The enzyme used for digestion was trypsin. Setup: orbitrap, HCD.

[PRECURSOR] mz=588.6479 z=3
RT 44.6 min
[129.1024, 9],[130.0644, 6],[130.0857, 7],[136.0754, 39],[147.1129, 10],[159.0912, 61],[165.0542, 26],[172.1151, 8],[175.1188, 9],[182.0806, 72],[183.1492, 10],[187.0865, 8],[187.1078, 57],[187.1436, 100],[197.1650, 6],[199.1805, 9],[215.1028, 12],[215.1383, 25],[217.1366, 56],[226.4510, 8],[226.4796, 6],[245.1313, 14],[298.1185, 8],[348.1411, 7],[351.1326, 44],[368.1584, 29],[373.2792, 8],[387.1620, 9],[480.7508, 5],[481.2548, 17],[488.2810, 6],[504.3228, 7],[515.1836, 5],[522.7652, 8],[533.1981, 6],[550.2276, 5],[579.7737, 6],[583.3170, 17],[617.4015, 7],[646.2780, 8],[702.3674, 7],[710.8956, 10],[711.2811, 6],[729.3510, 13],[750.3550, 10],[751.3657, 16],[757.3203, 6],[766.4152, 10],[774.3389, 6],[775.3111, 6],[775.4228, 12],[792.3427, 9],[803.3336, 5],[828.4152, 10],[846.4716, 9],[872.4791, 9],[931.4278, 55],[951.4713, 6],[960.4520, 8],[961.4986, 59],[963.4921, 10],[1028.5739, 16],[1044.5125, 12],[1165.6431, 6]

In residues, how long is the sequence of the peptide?
It contains 17 residues.

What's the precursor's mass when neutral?
M = (m/z − 1.00728) × 3 = 1762.922 Da.

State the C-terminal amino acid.
The residue is arginine (R).

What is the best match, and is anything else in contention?
DVEAAIHGVGLDVAIER
Reliability: very strong

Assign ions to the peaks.
187.1078 = a2 | 583.3170 = y11²⁺ | 1028.5739 = y10 | 775.4228 = y15²⁺ | 215.1028 = b2 | 710.8956 = y14²⁺ | 766.4152 = y15-H2O²⁺ | 175.1188 = y1 | 872.4791 = y8 | 702.3674 = y6 | 488.2810 = y4 | 1165.6431 = y11

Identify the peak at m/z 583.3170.
The peak at m/z 583.3170 is assigned to y11²⁺, which represents the last 11 residues (HGVGLDVAIER), charge 2+.

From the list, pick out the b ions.
b2.